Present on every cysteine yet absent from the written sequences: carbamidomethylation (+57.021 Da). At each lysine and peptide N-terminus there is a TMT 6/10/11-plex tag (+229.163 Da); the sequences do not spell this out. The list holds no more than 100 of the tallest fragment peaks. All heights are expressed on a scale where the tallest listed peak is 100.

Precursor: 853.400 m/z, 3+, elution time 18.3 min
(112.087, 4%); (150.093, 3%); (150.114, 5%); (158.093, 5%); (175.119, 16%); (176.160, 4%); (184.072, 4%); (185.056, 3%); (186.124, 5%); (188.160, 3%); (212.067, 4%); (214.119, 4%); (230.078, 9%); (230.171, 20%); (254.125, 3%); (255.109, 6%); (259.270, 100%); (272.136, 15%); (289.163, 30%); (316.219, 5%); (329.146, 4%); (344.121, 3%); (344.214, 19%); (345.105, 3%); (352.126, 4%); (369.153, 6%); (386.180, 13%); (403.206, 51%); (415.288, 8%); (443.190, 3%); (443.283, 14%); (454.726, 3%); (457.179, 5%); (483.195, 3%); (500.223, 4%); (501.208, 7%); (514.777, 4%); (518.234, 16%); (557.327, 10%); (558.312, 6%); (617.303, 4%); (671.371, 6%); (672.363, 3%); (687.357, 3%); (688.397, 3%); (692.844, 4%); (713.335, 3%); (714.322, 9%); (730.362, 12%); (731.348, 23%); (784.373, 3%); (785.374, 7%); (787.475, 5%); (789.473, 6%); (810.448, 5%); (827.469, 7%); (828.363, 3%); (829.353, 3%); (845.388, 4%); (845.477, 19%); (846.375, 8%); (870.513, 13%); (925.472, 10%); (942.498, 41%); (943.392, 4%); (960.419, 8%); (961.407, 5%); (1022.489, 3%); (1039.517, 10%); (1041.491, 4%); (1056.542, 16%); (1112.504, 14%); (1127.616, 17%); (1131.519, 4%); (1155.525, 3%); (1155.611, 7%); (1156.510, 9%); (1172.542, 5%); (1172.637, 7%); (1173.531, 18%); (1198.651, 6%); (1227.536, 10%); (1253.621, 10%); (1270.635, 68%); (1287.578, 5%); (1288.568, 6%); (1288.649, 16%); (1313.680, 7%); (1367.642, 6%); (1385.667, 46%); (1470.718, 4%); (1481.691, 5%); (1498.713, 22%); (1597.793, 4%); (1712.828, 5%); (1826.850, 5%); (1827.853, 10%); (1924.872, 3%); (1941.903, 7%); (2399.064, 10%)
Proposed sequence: NVNNRDNVDNNVNDNVN[Deamidated]NNR with an M+1 precursor
Confidence: fairly confident, 90%
Bonds covered: 19 of 19; Protein: Probable spore germination lipoprotein YhcN (yhcN, P54598); Organism: Bacillus subtilis
Identified fragments:
- 175.119: y1+
- 289.163: y2+
- 403.206: y3+
- 518.234: y4+
- 617.303: y5+
- 731.348: y6+
- 846.375: y7+
- 960.419: y8+
- 1173.531: y10+
- 1287.578: y11+
- 344.214: b1+
- 443.283: b2+
- 557.327: b3+
- 671.371: b4+
- 827.469: b5+
- 942.498: b6+
- 1056.542: b7+
- 1155.611: b8+
- 1270.635: b9+
- 692.844: b10++
- 1498.713: b11+
- 1597.793: b12+
- 1826.850: b14+
- 158.093: y1-NH3+
- 272.136: y2-NH3+
- 386.180: y3-NH3+
- 500.223: y4-H2O+
- 501.208: y4-NH3+
- 714.322: y6-NH3+
- 828.363: y7-H2O+
- 829.353: y7-NH3+
- 943.392: y8-NH3+
- 1155.525: y10-H2O+
- 1156.510: y10-NH3+
- 810.448: b5-NH3+
- 925.472: b6-NH3+
- 1039.517: b7-NH3+
- 1253.621: b9-NH3+
- 1481.691: b11-NH3+
- 316.219: a1+
- 415.288: a2+
- 1127.616: a8+
- 186.124: internal VN-CO
- 214.119: internal VN
- 230.078: internal DN
- 329.146: internal DNV
- 344.121: internal DNN
- 443.190: internal NVDN
- 112.087: Imm-R-NH3
- 230.171: intact tag
- 1827.853: b14+ 13C

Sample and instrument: Source organism: Bacillus subtilis PY79. The enzyme used for digestion was trypsin. The peptides were measured on Orbitrap Fusion.